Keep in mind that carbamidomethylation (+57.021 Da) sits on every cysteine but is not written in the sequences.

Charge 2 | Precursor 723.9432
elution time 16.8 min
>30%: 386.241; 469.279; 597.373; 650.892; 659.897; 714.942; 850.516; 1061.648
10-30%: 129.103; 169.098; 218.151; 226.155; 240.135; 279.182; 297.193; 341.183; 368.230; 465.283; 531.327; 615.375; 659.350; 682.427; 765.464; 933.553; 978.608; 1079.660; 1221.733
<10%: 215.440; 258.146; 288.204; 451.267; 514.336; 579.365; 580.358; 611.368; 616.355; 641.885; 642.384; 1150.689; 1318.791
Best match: KPAATKPAPAKPAAK (99%)
Modifications: none
Calculated monoisotopic mass: 1445.8718 Da
Matched intensity: 93%
Bond coverage: 11 of 14
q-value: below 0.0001
Source protein: Uncharacterized protein (Esi_0283_0013, D8LK88)
Residues: 512-526
Taxon: Ectocarpus siliculosus
Stretches of unproven order: P7-A8, P9-A10, P12-A13
Ion assignments:
y1-H2O: 129.10
internal PA: 169.10
y2: 218.15
b2: 226.16
internal PAA: 240.14
b3-H2O: 279.18
b3: 297.19
internal PAAT: 341.18
b4: 368.23
y4: 386.24
b5-H2O: 451.27
internal PAPAK: 465.28
b5: 469.28
y5: 514.34
b11++: 531.33
b6-H2O: 579.37
b6: 597.37
y13++: 611.37
b13++: 615.38
b14-H2O++: 641.89
b14-NH3++: 642.38
b14++: 650.89
y14++: 659.90
y7: 682.43
prec-H2O++: 714.94
b8: 765.46
y9: 850.52
b10: 933.55
y10: 978.61
b11: 1061.65
y11: 1079.66
y12: 1150.69
y13: 1221.73
y14: 1318.79

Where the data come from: Organism: Ectocarpus siliculosus. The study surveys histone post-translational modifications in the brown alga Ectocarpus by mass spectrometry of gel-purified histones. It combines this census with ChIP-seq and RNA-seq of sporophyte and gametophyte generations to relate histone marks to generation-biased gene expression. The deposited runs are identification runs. Sample details: strain: Ec32; material: histones from isolated nuclei; extract: acid-extracted histones, SDS-PAGE gel band, protease digest. Digestion enzyme: trypsin. MS2 spectra: HCD, acquired on Q Exactive HF-X.